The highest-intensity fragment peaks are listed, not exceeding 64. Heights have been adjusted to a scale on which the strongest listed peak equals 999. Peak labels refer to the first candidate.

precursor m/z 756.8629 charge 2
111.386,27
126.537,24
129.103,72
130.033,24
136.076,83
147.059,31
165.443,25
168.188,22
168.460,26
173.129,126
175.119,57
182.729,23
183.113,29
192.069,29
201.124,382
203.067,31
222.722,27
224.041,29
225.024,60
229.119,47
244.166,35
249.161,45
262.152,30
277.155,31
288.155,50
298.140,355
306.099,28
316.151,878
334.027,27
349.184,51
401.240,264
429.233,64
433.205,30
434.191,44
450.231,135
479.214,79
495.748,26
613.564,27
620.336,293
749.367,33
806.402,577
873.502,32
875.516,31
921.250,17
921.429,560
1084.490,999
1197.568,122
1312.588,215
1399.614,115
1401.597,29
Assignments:
- y1 +R, 175.119
- y2 +S, 262.152
- y3 +S, 349.184
- y4 +T, 450.231
- y6 +GI, 620.336
- y7 +E, 749.367
- y8 +G, 806.402
- y9 +D, 921.429
- y10 +Y, 1084.490
- y11 +I, 1197.568
- y12 +D, 1312.588
- y13 +S, 1399.614
- b2 +IS, 201.124
- b3 +D, 316.151
- b4 +I, 429.233
- y4-NH3, 433.205
- b2-H2O, 183.113
- b3-H2O, 298.140
- a2, 173.129
- a3, 288.155
- a4, 401.240
- SD internal, 203.067
- DI internal, 229.119
- IY-CO internal, 249.161
- IY internal, 277.155
- SDIY internal, 479.214
- Imm-Y, 136.076
Candidate sequences:
1. ISDIYDGEGITSSR (99%)
PTMs: none; Elemental formula: C63H101N17O26; Explained intensity: 89%; Bonds covered: 12 of 13; Protein match: Phosphopentomutase (drm, P46353); Position in protein: 243-256; Neutral mass: 1511.711 Da; Order taken from the database: G9-I10

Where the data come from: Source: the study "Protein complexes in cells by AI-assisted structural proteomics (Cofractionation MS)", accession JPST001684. Species of origin: Bacillus subtilis subsp. subtilis str. 168. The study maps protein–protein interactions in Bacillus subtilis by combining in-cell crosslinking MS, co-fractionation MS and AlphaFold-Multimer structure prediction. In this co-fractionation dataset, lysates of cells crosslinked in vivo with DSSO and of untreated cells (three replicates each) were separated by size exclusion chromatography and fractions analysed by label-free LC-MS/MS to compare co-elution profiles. Sample details: strain: 168. Protease: trypsin. The mass spectrometer was Q Exactive.